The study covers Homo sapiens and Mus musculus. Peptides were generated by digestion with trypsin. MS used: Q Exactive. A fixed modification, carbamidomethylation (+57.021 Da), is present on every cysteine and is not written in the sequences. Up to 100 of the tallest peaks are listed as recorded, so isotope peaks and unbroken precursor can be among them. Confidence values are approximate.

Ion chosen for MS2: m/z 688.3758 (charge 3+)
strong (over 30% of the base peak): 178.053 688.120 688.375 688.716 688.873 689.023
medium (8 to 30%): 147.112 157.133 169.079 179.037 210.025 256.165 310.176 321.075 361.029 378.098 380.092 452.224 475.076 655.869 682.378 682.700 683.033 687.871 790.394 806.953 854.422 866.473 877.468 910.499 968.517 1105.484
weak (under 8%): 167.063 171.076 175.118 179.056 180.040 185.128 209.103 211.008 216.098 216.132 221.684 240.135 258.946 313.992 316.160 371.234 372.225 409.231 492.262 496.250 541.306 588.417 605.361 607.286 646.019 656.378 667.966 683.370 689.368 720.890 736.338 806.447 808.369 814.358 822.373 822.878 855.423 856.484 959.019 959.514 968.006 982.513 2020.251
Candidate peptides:
1) KDAHSTLLSKKETSNLYK (99%)
Elemental formula: C90H151N25O30 | Calculated monoisotopic mass: 2062.1059 Da | Precursor error: -0.1 ppm | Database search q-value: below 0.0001 | Measured neutral mass: 2062.106 Da
What each peak is: 147.11: y1, 310.18: y2, 854.42: y7, 982.51: y8, 655.87: y11++, 806.45: y14++, 910.50: y16++, 968.01: y17++, 452.22: b4, 866.47: b8, 541.31: b10++, 877.47: b16++, 959.02: b17++, 216.13: a2, 682.38: precursor-H2O+++, 682.70: precursor-NH3+++, 688.38: precursor+++, 683.03: precursor-NH3+++ 13C, 683.37: precursor-NH3+++ 13C2, 806.95: y14++ 13C, 855.42: y7 13C, 959.51: b17++ 13C